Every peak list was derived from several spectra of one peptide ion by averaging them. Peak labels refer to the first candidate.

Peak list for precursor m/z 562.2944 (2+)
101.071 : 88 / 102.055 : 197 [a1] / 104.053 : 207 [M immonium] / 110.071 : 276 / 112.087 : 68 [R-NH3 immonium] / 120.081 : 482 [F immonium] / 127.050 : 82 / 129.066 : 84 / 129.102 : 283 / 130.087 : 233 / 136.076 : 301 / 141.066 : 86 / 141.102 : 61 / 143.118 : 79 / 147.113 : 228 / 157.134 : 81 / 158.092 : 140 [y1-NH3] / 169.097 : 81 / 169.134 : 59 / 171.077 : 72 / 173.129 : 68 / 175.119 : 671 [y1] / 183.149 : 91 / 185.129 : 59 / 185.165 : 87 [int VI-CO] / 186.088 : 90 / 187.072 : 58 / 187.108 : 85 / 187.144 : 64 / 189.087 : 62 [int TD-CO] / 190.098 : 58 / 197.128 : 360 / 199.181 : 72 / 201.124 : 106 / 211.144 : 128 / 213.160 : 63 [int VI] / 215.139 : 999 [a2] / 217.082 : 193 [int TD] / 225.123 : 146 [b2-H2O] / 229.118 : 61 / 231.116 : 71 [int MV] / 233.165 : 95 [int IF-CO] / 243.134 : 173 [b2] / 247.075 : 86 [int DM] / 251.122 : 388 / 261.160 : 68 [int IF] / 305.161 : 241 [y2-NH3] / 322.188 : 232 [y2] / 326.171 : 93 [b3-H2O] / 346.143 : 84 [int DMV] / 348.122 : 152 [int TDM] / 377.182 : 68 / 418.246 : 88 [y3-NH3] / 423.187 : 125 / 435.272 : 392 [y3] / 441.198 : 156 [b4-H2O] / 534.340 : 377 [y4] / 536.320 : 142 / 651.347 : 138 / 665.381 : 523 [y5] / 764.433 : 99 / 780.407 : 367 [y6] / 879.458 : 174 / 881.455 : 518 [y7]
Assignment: ELTDMVIFR
Probability correct: 0.99
Could also be: none close
Mods: none | Formula: C50H82N12O15S | Matched intensity: 61% | Bonds covered: 7 of 8 | Protein: Isocitrate dehydrogenase [NADP] (icd, P08200) | Protein's organism: Escherichia coli | Order not fixed by the main ion series: E1-L2

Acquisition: Sample organism: Escherichia coli. Dissociation method: HCD.